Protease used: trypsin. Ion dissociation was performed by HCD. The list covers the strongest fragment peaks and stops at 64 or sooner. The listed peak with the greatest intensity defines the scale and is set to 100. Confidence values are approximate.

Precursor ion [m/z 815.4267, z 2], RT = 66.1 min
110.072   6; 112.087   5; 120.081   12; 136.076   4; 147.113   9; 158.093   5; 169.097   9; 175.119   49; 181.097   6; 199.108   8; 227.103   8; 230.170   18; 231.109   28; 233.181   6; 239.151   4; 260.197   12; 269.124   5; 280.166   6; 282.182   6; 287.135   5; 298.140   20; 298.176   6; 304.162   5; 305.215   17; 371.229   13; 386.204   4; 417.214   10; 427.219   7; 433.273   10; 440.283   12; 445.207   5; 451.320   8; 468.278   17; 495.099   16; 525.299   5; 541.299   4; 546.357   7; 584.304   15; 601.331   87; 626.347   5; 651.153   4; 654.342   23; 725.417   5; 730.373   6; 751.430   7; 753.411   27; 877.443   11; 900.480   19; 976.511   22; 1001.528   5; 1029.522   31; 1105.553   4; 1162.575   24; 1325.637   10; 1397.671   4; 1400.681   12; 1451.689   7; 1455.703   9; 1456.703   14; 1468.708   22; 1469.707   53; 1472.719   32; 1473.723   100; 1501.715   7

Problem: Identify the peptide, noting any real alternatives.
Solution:
#1 [TMTpro]-YGEVFEPTVER	almost certain, 99%

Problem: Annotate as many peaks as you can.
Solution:
  175.119 y1
  304.162 y2
  601.331 y5
  730.373 y6
  877.443 y7
  976.511 y8
  1105.553 y9
  1162.575 y10
  468.278 b1
  525.299 b2
  654.342 b3
  753.411 b4
  900.480 b5
  1029.522 b6
  158.093 y1-NH3
  287.135 y2-NH3
  386.204 y3-NH3
  584.304 y5-NH3
  440.283 a1
  626.347 a3
  725.417 a4
  1001.528 a6
  181.097 internal-PT-H2O
  199.108 internal-PT
  227.103 internal-EP
  280.166 internal-PTV-H2O
  298.176 internal-PTV
  427.219 internal-EPTV
  112.087 Imm-R-NH3
  120.081 Imm-F
  136.076 Imm-Y
  305.215 intact tag

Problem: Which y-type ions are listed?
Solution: y1, y2, y5, y6, y7, y8, y9 and y10.

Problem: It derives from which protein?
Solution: Tyrosine-protein kinase receptor UFO (AXL, P30530, Homo sapiens), residues 481 to 491.

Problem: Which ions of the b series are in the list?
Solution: b1, b2, b3, b4, b5 and b6.

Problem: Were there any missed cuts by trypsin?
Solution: Zero missed sites.